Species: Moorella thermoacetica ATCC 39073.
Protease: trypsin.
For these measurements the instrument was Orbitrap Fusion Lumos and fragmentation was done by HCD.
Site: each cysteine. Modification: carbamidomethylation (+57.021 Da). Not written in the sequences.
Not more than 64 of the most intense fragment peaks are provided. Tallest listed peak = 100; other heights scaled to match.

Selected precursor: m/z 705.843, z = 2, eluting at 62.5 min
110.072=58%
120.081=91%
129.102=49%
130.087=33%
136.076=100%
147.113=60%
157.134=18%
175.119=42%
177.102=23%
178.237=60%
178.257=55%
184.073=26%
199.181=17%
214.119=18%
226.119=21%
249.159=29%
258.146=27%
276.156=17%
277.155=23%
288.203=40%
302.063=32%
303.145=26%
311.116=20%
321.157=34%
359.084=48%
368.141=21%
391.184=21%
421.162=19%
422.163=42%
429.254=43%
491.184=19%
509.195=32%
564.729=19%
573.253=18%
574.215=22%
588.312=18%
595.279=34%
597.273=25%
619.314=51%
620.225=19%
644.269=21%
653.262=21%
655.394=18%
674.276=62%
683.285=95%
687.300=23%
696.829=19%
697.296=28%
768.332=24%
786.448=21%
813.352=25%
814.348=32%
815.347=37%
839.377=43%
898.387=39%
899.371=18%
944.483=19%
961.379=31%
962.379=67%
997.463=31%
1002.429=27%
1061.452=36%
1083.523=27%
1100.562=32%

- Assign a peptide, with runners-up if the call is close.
    (ac)-MHGVTEAAYYVK (99%)

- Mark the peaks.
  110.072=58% immonium H
120.081=91% unassigned
129.102=49% y1-H2O
130.087=33% y1-NH3
136.076=100% immonium Y
147.113=60% y1
157.134=18% unassigned
175.119=42% unassigned
177.102=23% unassigned
178.237=60% unassigned
178.257=55% unassigned
184.073=26% unassigned
199.181=17% unassigned
214.119=18% unassigned
226.119=21% unassigned
249.159=29% unassigned
258.146=27% int GVT
276.156=17% unassigned
277.155=23% unassigned
288.203=40% unassigned
302.063=32% unassigned
303.145=26% unassigned
311.116=20% b2
321.157=34% unassigned
359.084=48% unassigned
368.141=21% b3
391.184=21% unassigned
421.162=19% unassigned
422.163=42% unassigned
429.254=43% unassigned
491.184=19% unassigned
509.195=32% unassigned
564.729=19% unassigned
573.253=18% unassigned
574.215=22% unassigned
588.312=18% unassigned
595.279=34% unassigned
597.273=25% unassigned
619.314=51% y11++
620.225=19% unassigned
644.269=21% unassigned
653.262=21% unassigned
655.394=18% unassigned
674.276=62% unassigned
683.285=95% unassigned
687.300=23% unassigned
696.829=19% parent-H2O++
697.296=28% b6
768.332=24% b7
786.448=21% unassigned
813.352=25% unassigned
814.348=32% unassigned
815.347=37% unassigned
839.377=43% b8
898.387=39% unassigned
899.371=18% unassigned
944.483=19% y8
961.379=31% unassigned
962.379=67% unassigned
997.463=31% unassigned
1002.429=27% b9
1061.452=36% unassigned
1083.523=27% y10-NH3
1100.562=32% y10

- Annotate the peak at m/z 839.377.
  m/z 839.377 is due to b8, that is, the first 8 residues (MHGVTEAA), charge 1+.

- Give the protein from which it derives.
  Radical SAM (Moth_2294, Q2RG58), residues 1 to 12; the same sequence is also encoded elsewhere (other genes: 1).

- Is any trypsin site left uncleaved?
  There are none.

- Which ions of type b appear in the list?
  b2, b3, b6, b7, b8 and b9.